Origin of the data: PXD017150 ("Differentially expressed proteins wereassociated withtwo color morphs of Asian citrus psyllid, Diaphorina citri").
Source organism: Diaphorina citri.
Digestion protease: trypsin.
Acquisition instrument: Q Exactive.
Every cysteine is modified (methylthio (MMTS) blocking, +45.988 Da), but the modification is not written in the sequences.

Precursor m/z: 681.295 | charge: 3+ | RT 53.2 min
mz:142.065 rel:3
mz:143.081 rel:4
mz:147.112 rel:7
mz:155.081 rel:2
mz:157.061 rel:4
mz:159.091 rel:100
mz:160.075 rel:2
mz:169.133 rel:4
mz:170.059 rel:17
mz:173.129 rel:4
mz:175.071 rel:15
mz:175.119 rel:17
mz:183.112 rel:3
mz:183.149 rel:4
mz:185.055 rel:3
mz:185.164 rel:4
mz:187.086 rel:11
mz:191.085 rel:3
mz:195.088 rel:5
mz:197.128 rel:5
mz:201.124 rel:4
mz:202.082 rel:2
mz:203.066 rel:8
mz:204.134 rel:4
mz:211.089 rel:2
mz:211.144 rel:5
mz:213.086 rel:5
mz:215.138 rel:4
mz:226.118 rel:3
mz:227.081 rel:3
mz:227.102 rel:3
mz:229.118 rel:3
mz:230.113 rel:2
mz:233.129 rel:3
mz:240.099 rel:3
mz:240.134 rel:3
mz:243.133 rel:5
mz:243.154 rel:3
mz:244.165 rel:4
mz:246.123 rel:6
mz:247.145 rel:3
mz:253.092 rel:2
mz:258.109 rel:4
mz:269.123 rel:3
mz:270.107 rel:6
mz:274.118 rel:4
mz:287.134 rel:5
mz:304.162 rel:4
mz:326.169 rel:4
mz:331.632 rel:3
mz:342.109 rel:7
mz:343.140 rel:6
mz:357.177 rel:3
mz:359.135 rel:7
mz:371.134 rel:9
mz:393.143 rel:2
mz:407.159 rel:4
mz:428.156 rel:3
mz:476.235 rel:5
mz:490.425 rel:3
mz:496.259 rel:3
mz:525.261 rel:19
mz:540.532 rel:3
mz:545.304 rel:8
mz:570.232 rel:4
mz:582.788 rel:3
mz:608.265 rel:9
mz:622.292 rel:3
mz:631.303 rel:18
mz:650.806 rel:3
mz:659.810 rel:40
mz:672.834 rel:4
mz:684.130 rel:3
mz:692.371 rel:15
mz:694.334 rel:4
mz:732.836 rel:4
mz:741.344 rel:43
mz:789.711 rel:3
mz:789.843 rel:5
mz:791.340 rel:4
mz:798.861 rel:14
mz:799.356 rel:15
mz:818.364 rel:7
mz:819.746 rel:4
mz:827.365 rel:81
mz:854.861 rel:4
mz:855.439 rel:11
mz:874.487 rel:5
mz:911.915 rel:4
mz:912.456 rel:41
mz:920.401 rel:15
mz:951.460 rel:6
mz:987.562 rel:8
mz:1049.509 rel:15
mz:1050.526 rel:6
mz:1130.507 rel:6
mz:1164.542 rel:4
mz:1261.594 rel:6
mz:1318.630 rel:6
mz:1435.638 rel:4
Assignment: DSWGDYGPDHGYFQIER (99%)
Modifications: none; Molecular formula: C92H120N24O30; Calculated monoisotopic mass: 2040.8602 Da; Bond coverage: 14 of 16; Protein match: Cathepsin W-like (LOC103517126, A0A1S3DEQ4); Position in protein: 152-168; Neutral mass: 2040.863 Da
Annotated peaks:
* 175.119 = y1
* 304.162 = y2
* 545.304 = y4
* 692.371 = y5
* 855.439 = y6
* 912.456 = y7
* 1049.509 = y8
* 525.261 = y8^2+
* 1164.542 = y9
* 1261.594 = y10
* 631.303 = y10^2+
* 1318.630 = y11
* 659.810 = y11^2+
* 741.344 = y12^2+
* 798.861 = y13^2+
* 827.365 = y14^2+
* 920.401 = y15^2+
* 203.066 = b2
* 287.134 = y2-17
* 622.292 = y10-18^2+
* 650.806 = y11-18^2+
* 732.836 = y12-17^2+
* 789.843 = y13-18^2+
* 818.364 = y14-18^2+
* 185.055 = b2-18
* 371.134 = b3-18
* 428.156 = b4-18
* 175.071 = a2
* 155.081 = GP internal
* 195.088 = HG internal
* 213.086 = PD internal
* 215.138 = IE-28 internal
* 243.133 = IE internal
* 246.123 = SW-28 internal
* 253.092 = DH internal
* 270.107 = GPD internal
* 274.118 = SW internal
* 359.135 = WGD internal
* 393.143 = GDYG internal
* 570.232 = PDHGY internal
* 159.091 = imm. W
* 799.356 = y13^2+ 13C